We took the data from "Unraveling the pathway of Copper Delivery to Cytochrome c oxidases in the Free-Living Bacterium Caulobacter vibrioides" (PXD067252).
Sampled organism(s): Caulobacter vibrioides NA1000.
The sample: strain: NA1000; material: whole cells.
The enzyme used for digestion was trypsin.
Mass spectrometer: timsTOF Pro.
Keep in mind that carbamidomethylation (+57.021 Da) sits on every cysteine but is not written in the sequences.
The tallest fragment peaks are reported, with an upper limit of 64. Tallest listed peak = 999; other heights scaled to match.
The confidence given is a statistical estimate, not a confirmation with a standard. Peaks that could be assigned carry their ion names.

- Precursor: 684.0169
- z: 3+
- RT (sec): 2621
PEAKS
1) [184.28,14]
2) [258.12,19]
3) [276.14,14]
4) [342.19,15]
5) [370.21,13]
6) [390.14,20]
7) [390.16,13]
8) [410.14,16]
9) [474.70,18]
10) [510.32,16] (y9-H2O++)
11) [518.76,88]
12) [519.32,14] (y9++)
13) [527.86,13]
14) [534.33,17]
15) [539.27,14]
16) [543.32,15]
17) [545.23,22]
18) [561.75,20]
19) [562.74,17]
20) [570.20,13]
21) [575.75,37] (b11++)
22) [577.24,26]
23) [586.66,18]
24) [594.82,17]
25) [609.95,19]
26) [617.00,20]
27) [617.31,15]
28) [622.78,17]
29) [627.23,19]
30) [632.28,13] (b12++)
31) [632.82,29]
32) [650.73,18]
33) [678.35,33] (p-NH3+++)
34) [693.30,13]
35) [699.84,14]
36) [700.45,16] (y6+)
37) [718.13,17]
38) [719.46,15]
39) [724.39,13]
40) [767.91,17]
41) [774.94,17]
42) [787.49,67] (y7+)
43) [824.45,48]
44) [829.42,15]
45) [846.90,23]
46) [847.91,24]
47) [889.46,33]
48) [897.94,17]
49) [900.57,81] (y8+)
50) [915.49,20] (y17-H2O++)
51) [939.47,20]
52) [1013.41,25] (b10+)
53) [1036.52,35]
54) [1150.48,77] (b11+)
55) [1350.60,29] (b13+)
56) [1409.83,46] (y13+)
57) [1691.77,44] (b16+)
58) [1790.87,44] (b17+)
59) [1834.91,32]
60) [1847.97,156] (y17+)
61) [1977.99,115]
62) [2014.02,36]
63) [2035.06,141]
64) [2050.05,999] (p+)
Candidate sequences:
1) AMGDEHGMIAHLSLIDVLK (90%)
PTMs: none
Molecular formula: C89H148N24O27S2
Calculated mass: 2049.0387 Da
Precursor error: -4.8 ppm
Backbone bonds with an ion: 8 of 18
Taxon: Caulobacter vibrioides
Order not shown by the fragments: A1-M2, G3-H6, G7-A10, L14-D16, L18-K19